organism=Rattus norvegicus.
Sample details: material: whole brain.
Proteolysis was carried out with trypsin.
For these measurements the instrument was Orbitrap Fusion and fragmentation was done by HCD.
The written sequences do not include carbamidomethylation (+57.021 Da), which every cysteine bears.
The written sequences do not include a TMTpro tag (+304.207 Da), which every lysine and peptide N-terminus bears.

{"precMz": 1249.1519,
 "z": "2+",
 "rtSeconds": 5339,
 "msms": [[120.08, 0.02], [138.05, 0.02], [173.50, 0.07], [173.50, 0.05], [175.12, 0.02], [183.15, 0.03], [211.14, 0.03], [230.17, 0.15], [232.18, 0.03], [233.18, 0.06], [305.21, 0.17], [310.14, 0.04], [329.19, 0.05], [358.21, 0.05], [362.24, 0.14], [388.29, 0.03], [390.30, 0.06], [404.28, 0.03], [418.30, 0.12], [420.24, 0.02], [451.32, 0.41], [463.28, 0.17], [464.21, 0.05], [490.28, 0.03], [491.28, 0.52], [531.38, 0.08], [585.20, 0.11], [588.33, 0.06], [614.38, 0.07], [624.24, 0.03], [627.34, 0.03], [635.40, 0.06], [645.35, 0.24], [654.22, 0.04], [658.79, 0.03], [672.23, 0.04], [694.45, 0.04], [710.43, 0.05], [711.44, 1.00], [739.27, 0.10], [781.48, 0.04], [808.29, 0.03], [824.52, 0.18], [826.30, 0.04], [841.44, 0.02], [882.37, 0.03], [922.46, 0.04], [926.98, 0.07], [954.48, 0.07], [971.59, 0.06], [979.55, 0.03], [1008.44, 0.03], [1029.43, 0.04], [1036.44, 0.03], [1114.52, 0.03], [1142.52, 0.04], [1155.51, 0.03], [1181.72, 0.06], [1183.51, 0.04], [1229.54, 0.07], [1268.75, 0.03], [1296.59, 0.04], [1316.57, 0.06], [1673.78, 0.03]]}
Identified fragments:
* 451.32 = y1
* 614.38 = y2
* 711.44 = y3
* 824.52 = y4
* 971.59 = y5
* 1181.72 = y7
* 1268.75 = y8
* 926.98 = y13²⁺
* 362.24 = b1
* 491.28 = b2
* 588.33 = b3
* 645.35 = b4
* 954.48 = b7
* 1114.52 = b8
* 1229.54 = b9
* 1316.57 = b10
* 1673.78 = b13
* 627.34 = b4-H2O
* 463.28 = a2
* 183.15 = internal PL-CO
* 211.14 = internal PL
* 310.14 = internal PPD
* 358.21 = internal PLF
* 464.21 = internal PGPPD
* 585.20 = internal PPDCD
* 624.24 = internal PGPPDC
* 672.23 = internal PPDCDS
* 120.08 = immonium F
* 305.21 = intact tag
Leading candidate: GEPGPPDCDSPLFLPYK
How sure: 99%
Other contenders: none
Precursor mass error: +1.5 ppm
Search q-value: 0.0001
Organism: Rattus norvegicus
Measured neutral mass: 2496.289 Da
Residues the ladder does not order: P5-D7, P11-L12